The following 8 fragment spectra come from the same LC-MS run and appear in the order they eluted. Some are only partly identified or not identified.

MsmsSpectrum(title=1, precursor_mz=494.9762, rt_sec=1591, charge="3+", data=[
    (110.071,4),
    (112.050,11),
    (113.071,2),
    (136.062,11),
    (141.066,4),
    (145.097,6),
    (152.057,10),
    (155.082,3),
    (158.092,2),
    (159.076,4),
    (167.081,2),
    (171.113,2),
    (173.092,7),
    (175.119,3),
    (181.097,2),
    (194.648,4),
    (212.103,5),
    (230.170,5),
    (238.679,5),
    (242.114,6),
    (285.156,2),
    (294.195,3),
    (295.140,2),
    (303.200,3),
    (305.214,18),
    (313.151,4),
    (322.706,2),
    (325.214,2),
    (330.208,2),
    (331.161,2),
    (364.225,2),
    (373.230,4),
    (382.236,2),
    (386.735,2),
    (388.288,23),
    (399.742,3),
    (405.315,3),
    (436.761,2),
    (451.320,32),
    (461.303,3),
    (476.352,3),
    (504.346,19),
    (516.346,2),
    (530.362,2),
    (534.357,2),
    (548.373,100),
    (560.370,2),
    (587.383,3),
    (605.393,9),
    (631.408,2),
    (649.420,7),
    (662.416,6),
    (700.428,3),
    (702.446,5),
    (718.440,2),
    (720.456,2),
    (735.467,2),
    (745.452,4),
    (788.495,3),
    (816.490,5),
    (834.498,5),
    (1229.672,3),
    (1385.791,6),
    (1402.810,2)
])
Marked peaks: 451.320 (y1), 548.373 (y2), 649.420 (y3), 325.214 (y3++), 720.456 (y4), 504.346 (b2), 605.393 (b3), 303.200 (b3++), 662.416 (b4), 382.236 (b5++), 834.498 (b6), 530.362 (y2-H2O), 631.408 (y3-H2O), 702.446 (y4-H2O), 587.383 (b3-H2O), 294.195 (b3-H2O++), 322.706 (b4-H2O++), 745.452 (b5-H2O), 373.230 (b5-H2O++), 816.490 (b6-H2O), 405.315 (a1), 476.352 (a2), 141.066 (int(TG-H2O)), 145.097 (int(AT-CO)), 155.082 (int(AT-H2O)), 159.076 (int(TG)), 173.092 (int(AT)), 331.161 (int(ATGT)), 305.214 (whole tag)
Candidate: K[TMTpro]ATGTATPK[TMTpro] - 80%; or [TMTpro]-KATGTATPK[TMTpro] - 15%
Localization is not certain.

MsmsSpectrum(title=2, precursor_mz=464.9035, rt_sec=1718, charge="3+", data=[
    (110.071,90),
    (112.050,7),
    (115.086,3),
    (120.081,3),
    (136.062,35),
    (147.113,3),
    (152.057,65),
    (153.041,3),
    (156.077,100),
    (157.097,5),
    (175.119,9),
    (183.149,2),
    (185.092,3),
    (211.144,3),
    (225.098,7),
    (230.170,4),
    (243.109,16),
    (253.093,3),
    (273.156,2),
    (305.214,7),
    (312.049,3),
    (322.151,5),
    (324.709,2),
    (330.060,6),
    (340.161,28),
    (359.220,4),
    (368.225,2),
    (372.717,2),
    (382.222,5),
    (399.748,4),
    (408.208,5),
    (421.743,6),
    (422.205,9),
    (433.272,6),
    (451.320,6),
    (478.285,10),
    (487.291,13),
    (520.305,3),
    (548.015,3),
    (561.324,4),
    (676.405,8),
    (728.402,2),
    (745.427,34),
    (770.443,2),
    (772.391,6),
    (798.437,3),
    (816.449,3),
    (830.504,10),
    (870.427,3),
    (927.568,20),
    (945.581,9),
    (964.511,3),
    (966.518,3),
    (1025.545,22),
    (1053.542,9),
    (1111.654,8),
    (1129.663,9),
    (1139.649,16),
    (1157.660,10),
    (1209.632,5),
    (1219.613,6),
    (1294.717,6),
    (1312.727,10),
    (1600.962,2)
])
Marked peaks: 156.077 (y1), 243.109 (y2), 340.161 (y3), 433.272 (b1), 520.305 (b2), 676.405 (b3), 422.205 (b4++), 1053.542 (b6), 225.098 (y2-H2O), 322.151 (y3-H2O), 745.427 (b4-H3PO4), 421.743 (b5-H3PO4++), 478.285 (b6-H3PO4++), 1139.649 (b8-H3PO4), 1219.613 (b8-H2O), 1025.545 (a6), 157.097 (int(PS-CO)), 183.149 (int(PL-CO)), 185.092 (int(PS)), 211.144 (int(PL)), 110.071 (imm(H)), 305.214 (whole tag)
Candidate: [TMTpro]-QSRS[Phospho]PLPSH - 99%

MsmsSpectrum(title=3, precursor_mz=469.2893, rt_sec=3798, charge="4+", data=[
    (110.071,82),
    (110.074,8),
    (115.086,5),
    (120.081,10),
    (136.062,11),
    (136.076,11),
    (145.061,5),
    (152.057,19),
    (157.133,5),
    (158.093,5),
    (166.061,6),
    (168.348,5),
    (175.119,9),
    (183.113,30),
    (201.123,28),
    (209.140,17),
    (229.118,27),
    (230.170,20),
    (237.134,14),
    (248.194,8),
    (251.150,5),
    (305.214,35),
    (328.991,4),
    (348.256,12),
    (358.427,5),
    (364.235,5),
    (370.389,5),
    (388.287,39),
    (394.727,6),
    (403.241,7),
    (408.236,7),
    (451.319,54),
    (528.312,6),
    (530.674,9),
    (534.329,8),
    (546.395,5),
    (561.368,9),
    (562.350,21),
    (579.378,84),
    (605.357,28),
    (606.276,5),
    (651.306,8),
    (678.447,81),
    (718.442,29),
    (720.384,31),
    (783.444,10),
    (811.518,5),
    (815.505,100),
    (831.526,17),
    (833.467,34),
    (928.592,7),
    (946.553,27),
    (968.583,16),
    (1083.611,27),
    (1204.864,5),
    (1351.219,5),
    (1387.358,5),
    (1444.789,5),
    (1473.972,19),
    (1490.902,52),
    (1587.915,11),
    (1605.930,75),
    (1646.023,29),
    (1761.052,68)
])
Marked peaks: 451.319 (y1), 579.378 (y2), 678.447 (y3), 815.505 (y4), 928.592 (y5), 1473.972 (y7), 1646.023 (y9), 1761.052 (y10), 229.118 (b2), 833.467 (b5), 946.553 (b6), 561.368 (y2-H2O), 562.350 (y2-NH3), 408.236 (b5-H2O++), 201.123 (a2), 209.140 (int(HV-CO)), 237.134 (int(HV)), 251.150 (int(IH)), 364.235 (int(LIH)), 546.395 (int(K[TMTpro]L)), 605.357 (int(GDK[TMTpro])), 718.442 (int(GDK[TMTpro]L)), 720.384 (int(DGDK[TMTpro])), 110.071 (imm(H)), 305.214 (whole tag)
Candidate: LDGDK[TMTpro]LIHVQK[TMTpro] - 99%

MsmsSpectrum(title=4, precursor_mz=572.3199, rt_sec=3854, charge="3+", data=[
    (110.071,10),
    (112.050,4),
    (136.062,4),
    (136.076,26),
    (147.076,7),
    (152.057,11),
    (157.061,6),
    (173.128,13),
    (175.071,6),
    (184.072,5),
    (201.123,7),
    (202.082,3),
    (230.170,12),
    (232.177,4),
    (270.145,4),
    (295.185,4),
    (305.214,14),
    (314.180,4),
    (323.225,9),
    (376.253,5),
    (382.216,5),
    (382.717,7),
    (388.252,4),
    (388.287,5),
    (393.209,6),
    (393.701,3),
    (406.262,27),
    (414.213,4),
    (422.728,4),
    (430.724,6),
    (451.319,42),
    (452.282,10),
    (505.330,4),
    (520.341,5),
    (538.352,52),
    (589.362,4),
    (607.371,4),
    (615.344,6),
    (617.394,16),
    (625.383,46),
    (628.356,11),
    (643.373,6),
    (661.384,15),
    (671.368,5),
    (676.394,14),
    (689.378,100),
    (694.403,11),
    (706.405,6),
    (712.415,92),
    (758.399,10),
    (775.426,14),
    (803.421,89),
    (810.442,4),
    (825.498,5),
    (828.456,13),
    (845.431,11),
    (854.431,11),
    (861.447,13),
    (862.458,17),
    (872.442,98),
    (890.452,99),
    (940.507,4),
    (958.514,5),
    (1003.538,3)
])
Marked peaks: 451.319 (y1), 538.352 (y2), 625.383 (y3), 712.415 (y4), 825.498 (y5), 406.262 (b1), 505.330 (b2), 689.378 (b4), 803.421 (b5), 890.452 (b6), 1003.538 (b7), 520.341 (y2-H2O), 607.371 (y3-H2O), 694.403 (y4-H2O), 671.368 (b4-H2O), 872.442 (b6-H2O), 661.384 (a4), 775.426 (a5), 862.458 (a6), 147.076 (int(SS-CO)), 157.061 (int(SS-H2O)), 173.128 (int(SL-CO)), 175.071 (int(SS)), 184.072 (int(NS-H2O)), 201.123 (int(SL)), 202.082 (int(NS)), 305.214 (whole tag)
Candidate: [TMTpro]-TVS[Dehydrated]DNSLSSSK[TMTpro] - 80%; or [TMTpro]-TVSD[Dehydrated]NSLSSSK[TMTpro] - 10%
Localization is not certain.

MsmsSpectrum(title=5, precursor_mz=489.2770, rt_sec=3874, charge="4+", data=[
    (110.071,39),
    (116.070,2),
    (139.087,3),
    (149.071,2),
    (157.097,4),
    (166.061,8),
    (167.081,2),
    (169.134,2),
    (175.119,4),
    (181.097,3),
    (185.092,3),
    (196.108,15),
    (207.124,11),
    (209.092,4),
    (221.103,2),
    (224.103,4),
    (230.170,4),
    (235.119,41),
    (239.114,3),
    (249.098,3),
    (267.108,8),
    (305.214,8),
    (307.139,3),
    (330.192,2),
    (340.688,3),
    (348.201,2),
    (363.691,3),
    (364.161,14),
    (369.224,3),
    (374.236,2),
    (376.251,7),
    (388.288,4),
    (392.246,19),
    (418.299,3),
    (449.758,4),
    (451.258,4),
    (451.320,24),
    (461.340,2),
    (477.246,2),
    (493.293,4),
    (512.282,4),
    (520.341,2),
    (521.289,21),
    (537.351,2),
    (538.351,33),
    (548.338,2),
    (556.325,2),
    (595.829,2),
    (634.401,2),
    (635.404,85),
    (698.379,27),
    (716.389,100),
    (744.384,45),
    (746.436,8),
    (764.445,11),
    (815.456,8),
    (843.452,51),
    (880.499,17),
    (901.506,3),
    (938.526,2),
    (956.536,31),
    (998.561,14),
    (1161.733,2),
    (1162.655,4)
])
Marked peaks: 451.320 (y1), 538.351 (y2), 635.404 (y3), 764.445 (y4), 901.506 (y5), 451.258 (y5++), 998.561 (y6), 556.325 (y7++), 392.246 (b1), 521.289 (b2), 744.384 (b5), 843.452 (b6), 956.536 (b7), 595.829 (b9++), 520.341 (y2-H2O), 746.436 (y4-H2O), 938.526 (b7-H2O), 493.293 (a2), 716.389 (a5), 815.456 (a6), 139.087 (int(S[Dehydrated]P-CO)), 149.071 (int(S[Dehydrated]P-H2O)), 157.097 (int(PS-CO)), 167.081 (int(S[Dehydrated]P)), 185.092 (int(PS)), 207.124 (int(PH-CO)), 224.103 (int(GS[Dehydrated]P)), 235.119 (int(PH)), 239.114 (int(HE-CO)), 249.098 (int(HE-H2O)), 267.108 (int(HE)), 348.201 (int(LPH)), 364.161 (int(PHE)), 477.246 (int(LPHE)), 110.071 (imm(H)), 305.214 (whole tag)
Candidate: [TMTpro]-SEGS[Dehydrated]PVLPHEPSK[TMTpro] - 85%; or something unlisted - 15%

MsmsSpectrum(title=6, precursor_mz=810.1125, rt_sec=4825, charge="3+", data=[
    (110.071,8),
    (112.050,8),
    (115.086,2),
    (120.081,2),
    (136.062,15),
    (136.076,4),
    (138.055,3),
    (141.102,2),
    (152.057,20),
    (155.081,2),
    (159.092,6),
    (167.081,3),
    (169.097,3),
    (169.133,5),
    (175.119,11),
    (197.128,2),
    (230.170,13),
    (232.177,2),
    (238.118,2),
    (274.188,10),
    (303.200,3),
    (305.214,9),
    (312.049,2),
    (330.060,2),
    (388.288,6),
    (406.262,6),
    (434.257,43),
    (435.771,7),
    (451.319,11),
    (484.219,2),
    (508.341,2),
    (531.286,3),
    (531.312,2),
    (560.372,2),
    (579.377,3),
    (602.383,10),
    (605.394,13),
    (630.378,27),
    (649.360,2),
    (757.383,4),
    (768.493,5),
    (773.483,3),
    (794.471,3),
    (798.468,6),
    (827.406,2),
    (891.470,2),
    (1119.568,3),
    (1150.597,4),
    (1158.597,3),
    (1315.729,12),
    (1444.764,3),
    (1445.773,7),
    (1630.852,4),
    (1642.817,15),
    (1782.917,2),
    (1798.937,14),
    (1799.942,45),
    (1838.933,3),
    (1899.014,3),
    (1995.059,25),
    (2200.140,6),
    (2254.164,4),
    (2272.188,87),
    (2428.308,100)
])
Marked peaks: 175.119 (y1), 274.188 (y2), 531.286 (y4), 757.383 (y6), 1315.729 (y9), 1444.764 (y10), 1630.852 (y11), 1798.937 (y13), 1995.059 (y15), 434.257 (b1), 531.312 (b2), 630.378 (b3), 798.468 (b5), 649.360 (y9-H2O++), 406.262 (a1), 602.383 (a3), 2428.308 (parent), 484.219 (int(PAWE)), 159.092 (imm(W)), 305.214 (whole tag)
Candidate: [TMTpro]-EPVPAWEGK[TMTpro]S[Dehydrated]PEQEVR - 85%; or something unlisted - 15%

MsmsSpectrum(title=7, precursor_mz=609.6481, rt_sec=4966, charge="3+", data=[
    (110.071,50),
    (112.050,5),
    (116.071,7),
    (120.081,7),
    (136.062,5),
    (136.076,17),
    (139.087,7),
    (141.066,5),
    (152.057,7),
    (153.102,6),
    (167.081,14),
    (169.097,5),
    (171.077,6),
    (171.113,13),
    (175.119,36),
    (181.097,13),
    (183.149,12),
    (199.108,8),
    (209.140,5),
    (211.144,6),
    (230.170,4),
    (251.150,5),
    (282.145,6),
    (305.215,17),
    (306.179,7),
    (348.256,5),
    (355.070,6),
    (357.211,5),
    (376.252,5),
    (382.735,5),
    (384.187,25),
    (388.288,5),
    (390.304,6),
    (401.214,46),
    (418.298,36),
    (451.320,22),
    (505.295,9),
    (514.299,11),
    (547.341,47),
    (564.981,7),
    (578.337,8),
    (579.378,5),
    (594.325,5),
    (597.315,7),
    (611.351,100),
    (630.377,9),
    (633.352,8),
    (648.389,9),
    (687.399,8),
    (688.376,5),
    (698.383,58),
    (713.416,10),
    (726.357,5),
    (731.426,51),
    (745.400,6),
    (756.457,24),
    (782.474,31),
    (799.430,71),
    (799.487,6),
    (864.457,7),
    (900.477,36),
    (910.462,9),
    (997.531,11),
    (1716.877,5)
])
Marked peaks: 175.119 (y1), 401.214 (y3), 514.299 (y4), 611.351 (y5), 306.179 (y5++), 698.383 (y6), 799.430 (y7), 900.477 (y8), 997.531 (y9), 418.298 (b1), 547.341 (b2), 648.389 (b3), 384.187 (y3-NH3), 594.325 (y5-NH3), 630.377 (b3-H2O), 731.426 (b4-H3PO4), 390.304 (a1), 171.113 (int(PT-CO)), 181.097 (int(PT-H2O)), 183.149 (int(PL-CO)), 199.108 (int(PT)), 211.144 (int(PL)), 305.215 (whole tag)
Candidate: [TMTpro]-LETT[Phospho]PTTSPLPER picked at isotope +1 - 98%

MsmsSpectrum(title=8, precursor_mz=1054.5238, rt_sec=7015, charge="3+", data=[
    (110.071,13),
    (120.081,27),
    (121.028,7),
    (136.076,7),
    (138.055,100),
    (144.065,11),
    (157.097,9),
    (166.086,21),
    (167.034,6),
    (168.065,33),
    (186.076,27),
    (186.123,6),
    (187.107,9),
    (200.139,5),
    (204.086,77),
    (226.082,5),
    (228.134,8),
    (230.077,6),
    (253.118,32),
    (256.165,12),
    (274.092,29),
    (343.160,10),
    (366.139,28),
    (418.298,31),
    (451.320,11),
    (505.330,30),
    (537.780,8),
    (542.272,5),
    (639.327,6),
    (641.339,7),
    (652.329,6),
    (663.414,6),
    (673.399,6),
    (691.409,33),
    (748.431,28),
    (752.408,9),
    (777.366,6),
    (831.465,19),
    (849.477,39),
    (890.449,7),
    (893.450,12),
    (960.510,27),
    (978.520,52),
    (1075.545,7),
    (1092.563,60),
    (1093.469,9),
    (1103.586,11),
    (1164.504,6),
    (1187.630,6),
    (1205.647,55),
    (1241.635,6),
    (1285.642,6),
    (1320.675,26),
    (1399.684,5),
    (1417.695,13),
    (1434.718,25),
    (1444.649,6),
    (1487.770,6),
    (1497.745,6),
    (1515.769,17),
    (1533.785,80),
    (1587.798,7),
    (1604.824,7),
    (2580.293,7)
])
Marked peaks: 166.086 (y1), 253.118 (y2), 893.450 (y8), 1103.586 (y10), 1444.649 (y13), 418.298 (b1), 505.330 (b2), 691.409 (b3), 748.431 (b4), 849.477 (b5), 978.520 (b6), 1092.563 (b7), 1205.647 (b8), 1320.675 (b9), 1434.718 (b10), 1533.785 (b11), 1604.824 (b12), 673.399 (b3-H2O), 831.465 (b5-H2O), 960.510 (b6-H2O), 1075.545 (b7-NH3), 1187.630 (b8-H2O), 1417.695 (b10-NH3), 1515.769 (b11-H2O), 1587.798 (b12-NH3), 663.414 (a3), 187.107 (int(VS)), 200.139 (int(NL-CO)), 228.134 (int(NL)), 230.077 (int(DN)), 343.160 (int(NLD)), 639.327 (int(PIHSGF)), 110.071 (imm(H)), 120.081 (imm(F))
Candidate: [TMTpro]-LSWGTENLDNVALSSS[Phospho]PIHSGFLVSF - 75%; or [TMTpro]-LSWGTENLDNVALS[Phospho]SSPIHSGFLVSF - 15%; or [TMTpro]-LSWGTENLDNVALSS[Phospho]SPIHSGFLVSF - 10%
Localization is not certain.

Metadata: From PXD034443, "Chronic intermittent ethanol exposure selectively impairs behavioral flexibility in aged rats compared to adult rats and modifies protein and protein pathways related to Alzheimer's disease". Organism of origin: Rattus norvegicus. Conditions of this sample: material: hippocampus; time: young adult (8 weeks old at start); extract: phosphopeptide enrichment; tmt mix: ethanol gavage and water gavage rats; fraction: 10. Proteolysis: trypsin. The data come from Q Exactive HF.